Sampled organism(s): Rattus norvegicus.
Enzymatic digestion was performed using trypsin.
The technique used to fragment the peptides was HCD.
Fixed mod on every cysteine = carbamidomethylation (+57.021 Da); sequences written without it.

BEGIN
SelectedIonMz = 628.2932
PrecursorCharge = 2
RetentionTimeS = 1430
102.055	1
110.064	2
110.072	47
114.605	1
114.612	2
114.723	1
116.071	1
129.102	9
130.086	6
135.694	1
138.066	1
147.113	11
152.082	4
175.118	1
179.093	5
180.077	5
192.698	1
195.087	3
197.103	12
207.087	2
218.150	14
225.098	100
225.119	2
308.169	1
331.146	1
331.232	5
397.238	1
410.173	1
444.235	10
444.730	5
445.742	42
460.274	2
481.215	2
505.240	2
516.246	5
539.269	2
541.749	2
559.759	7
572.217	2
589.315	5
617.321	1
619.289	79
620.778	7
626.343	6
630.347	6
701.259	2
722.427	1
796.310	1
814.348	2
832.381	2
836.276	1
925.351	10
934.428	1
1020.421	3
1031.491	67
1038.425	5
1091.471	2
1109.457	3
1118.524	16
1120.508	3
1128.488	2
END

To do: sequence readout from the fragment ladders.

The precursor m/z of 628.2932 at charge 2+ translates to a neutral mass of 1254.572 Da.

y ions read from the C-terminal end; the starting point is water plus a proton (19.018):
y1 147.113: +128.095 = K
y2 218.150: +71.037 = A
y3 331.232: +113.082 = L/I
y4 460.274: +129.042 = E
y5 589.315: +129.041 = E
y(n) 934.428: +345.113 = a stretch that the mass alone does not identify
y(n) 1031.491: +97.063 = P
y(n) 1118.524: +87.033 = S
Step from the last y ion to MH+: 137.06 = H

We read the b series from the N-terminus, starting from a proton (1.007):
b2 225.098: +224.091 = a gap that may be H + S (this step gives no order)
b(n) 796.310: +571.212 = a stretch that the mass alone does not identify
b(n) 925.351: +129.041 = E
b(n) 1038.425: +113.074 = L/I
b(n) 1109.457: +71.032 = A
From the last b ion up to MH+ less water: 128.11 = K

Result: HSP{345.113}EELAK, incomplete where a mass is shown. Any L could be I.

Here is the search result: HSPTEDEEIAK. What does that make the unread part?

Gap 345.113 -> TED (345.117)
Total: 1254.573 Da calculated, 1254.572 Da from the precursor.

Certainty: almost certain
Annotated peaks: 225.10 -> b2, 619.29 -> parent-H2O++, 1031.49 -> y9, 110.07 -> Imm-H, 1118.52 -> y10, 218.15 -> y2, 197.10 -> a2, 147.11 -> y1, 925.35 -> b8, 129.10 -> y1-H2O, 559.76 -> y10++, 130.09 -> y1-NH3, 1038.43 -> b9, 589.32 -> y5, 331.23 -> y3, 516.25 -> y9++, 1109.46 -> b10, 1020.42 -> b9-H2O, 701.26 -> PTEDEE internal, 572.22 -> PTEDE internal, 460.27 -> y4, 207.09 -> b2-H2O, 1091.47 -> b10-H2O, 796.31 -> b7, 934.43 -> y8, 102.06 -> Imm-E